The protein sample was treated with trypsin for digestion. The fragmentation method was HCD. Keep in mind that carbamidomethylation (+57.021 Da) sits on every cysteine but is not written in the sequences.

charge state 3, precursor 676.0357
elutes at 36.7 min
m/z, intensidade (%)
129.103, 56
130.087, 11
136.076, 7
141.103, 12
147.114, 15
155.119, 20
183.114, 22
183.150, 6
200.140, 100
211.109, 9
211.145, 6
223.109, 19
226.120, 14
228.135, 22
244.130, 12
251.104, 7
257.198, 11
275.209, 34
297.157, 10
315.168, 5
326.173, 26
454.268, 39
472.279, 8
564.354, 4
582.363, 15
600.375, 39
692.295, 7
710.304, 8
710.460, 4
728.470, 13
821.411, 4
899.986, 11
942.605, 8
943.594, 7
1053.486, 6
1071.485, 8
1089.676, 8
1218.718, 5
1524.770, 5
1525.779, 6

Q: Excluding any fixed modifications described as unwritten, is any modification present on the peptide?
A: None to report.

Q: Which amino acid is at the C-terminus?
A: Lysine, symbol K.

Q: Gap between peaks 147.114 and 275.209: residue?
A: The difference is 128.095, which corresponds to lysine (K), residue mass 128.095.

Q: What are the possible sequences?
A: NISYSDKEFTIKPLDKK - 0.99

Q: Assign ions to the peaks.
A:
| m/z | ion |
|---|---|
| 129.103 | y1-H2O |
| 130.087 | y1-NH3 |
| 136.076 | imm. Y |
| 147.114 | y1 |
| 183.150 | int PL-CO |
| 200.140 | a2 |
| 211.109 | b2-NH3 |
| 211.145 | int PL |
| 223.109 | int SY-CO |
| 228.135 | b2 |
| 244.130 | int DK |
| 251.104 | int SY |
| 257.198 | y2-H2O |
| 275.209 | y2 |
| 297.157 | b3-H2O |
| 315.168 | b3 |
| 326.173 | int PLD |
| 454.268 | int KPLD |
| 582.363 | y5-H2O |
| 600.375 | y5 |
| 710.460 | y6-H2O |
| 728.470 | y6 |
| 899.986 | y15++ |
| 942.605 | y8 |
| 1089.676 | y9 |
| 1218.718 | y10 |

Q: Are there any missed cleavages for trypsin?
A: The number of missed sites is 2: after K7 and K16.

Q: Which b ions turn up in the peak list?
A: b2 and b3.

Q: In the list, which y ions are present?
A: y1, y2, y5, y6, y8, y9, y10 and y15.

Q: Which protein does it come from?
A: Merlin (NF2, P35240), residues 263 to 279.